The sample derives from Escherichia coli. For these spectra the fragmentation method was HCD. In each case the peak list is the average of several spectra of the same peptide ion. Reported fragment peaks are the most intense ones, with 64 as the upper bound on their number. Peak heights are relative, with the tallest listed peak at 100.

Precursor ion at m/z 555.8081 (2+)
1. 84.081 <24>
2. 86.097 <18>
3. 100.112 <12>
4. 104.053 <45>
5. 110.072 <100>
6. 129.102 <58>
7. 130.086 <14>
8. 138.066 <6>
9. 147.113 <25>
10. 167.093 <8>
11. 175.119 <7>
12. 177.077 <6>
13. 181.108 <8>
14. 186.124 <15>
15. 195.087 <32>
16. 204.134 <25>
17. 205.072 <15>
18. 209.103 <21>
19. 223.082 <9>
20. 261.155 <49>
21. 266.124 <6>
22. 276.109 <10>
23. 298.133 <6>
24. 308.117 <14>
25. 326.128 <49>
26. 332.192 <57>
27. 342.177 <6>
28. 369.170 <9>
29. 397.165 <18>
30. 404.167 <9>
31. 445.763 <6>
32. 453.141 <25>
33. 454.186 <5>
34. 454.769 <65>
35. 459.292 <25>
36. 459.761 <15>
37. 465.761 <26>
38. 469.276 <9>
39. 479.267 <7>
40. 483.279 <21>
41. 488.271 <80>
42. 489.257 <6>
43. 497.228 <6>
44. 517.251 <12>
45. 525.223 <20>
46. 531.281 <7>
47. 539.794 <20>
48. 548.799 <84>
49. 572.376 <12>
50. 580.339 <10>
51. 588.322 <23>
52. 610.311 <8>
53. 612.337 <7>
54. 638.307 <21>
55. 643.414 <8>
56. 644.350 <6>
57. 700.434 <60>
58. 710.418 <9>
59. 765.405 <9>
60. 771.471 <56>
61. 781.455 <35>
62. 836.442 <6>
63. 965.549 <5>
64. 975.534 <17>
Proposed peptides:
1. MGH(me)AGAII(me)AGGK (0.99)
Modified residues: methylation on H3 and methylation on I8; Calculated monoisotopic mass: 1109.6015 Da; Protein: Succinate--CoA ligase [ADP-forming] subunit alpha (sucD, P0AGE9); Position in protein: 245-256; Taxon: Escherichia coli
Identified fragments: 84.08 Imm-K-NH3 | 86.10 Imm-L/I | 104.05 Imm-M | 110.07 Imm-H | 129.10 y1-H2O | 130.09 y1-NH3 | 147.11 y1 | 186.12 y2-H2O | 204.13 y2 | 261.16 y3 | 332.19 y4 | 459.29 y5 | 572.38 y6 | 643.41 y7 | 700.43 y8 | 771.47 y9